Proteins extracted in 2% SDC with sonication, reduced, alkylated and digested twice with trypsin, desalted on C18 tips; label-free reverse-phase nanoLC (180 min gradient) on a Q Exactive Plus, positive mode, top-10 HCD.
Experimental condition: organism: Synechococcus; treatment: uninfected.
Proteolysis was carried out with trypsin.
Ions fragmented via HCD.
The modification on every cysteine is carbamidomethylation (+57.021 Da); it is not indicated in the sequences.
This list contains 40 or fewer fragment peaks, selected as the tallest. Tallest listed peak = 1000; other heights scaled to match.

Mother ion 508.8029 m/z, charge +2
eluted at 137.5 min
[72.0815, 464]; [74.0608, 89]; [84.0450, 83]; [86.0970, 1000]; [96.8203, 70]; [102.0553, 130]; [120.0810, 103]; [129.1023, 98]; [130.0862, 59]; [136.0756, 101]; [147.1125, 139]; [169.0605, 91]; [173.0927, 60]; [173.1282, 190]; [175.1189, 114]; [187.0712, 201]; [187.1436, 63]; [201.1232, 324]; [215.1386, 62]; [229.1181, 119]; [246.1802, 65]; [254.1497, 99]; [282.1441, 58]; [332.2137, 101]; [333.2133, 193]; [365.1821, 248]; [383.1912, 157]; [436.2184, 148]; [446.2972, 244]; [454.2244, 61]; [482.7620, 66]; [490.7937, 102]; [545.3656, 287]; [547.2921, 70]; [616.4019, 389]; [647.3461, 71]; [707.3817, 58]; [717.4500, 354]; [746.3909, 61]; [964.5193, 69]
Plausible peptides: {"EGLTAVLSVK": "99%"}
Modifications: none | Molecular formula: C45H81N11O15 | Mass error: -0.1 ppm | Explained intensity: 75% | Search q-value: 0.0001 | Observed mass: 1015.591 Da | Stretches of unproven order: E1-G2
Interpreted peaks:
| m/z | ion |
|---|---|
| 72.0815 | imm V |
| 74.0608 | imm T |
| 84.0450 | imm E-H2O |
| 86.0970 | imm L/I |
| 102.0553 | a1 |
| 129.1023 | y1-H2O |
| 130.0862 | y1-NH3 |
| 147.1125 | y1 |
| 169.0605 | b2-H2O |
| 173.0927 | internal-TA |
| 173.1282 | internal-LS-CO |
| 187.0712 | b2 |
| 187.1436 | internal-LT-CO |
| 201.1232 | internal-LS |
| 215.1386 | internal-LT |
| 246.1802 | y2 |
| 282.1441 | b3-H2O |
| 333.2133 | y3 |
| 383.1912 | b4-H2O |
| 446.2972 | y4 |
| 454.2244 | b5-H2O |
| 545.3656 | y5 |
| 616.4019 | y6 |
| 717.4500 | y7 |